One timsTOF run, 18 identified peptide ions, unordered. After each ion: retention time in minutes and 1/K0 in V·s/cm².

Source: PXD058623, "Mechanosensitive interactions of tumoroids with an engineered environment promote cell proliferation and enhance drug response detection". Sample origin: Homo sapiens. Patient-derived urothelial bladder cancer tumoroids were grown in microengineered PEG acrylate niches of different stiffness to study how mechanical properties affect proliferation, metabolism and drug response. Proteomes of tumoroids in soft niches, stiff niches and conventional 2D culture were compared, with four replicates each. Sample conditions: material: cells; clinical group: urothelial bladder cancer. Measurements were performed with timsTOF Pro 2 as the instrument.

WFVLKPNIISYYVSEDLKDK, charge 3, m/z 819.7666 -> 1/K0 1.036, RT 41.1 min
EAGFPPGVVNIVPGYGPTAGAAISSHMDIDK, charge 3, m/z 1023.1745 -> 1/K0 1.221, RT 37.2 min
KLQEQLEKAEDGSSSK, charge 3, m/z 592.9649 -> 1/K0 0.824, RT 9.9 min
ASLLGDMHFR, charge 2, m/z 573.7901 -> 1/K0 0.896, RT 28.8 min
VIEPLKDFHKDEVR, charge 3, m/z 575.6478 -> 1/K0 0.831, RT 17.7 min
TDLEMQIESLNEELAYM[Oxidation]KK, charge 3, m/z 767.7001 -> 1/K0 0.951, RT 36.1 min
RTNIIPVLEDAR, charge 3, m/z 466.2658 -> 1/K0 0.761, RT 25.4 min
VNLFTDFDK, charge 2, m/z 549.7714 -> 1/K0 0.844, RT 33.3 min
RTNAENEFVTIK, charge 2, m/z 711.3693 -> 1/K0 0.943, RT 17.3 min
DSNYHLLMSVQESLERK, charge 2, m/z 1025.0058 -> 1/K0 1.189, RT 32.6 min
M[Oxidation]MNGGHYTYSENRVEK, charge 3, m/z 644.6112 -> 1/K0 0.857, RT 8.6 min
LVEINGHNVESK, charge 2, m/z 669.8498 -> 1/K0 0.953, RT 12.8 min
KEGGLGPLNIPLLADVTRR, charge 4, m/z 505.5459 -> 1/K0 0.781, RT 37.4 min
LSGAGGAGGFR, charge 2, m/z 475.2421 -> 1/K0 0.775, RT 11.7 min
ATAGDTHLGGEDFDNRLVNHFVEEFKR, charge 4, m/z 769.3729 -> 1/K0 0.943, RT 33.8 min
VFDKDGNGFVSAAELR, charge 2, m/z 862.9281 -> 1/K0 1.063, RT 26.1 min
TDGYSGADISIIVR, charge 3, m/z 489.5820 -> 1/K0 0.775, RT 29.1 min
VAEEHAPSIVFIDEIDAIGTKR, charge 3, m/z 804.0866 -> 1/K0 1.031, RT 36.1 min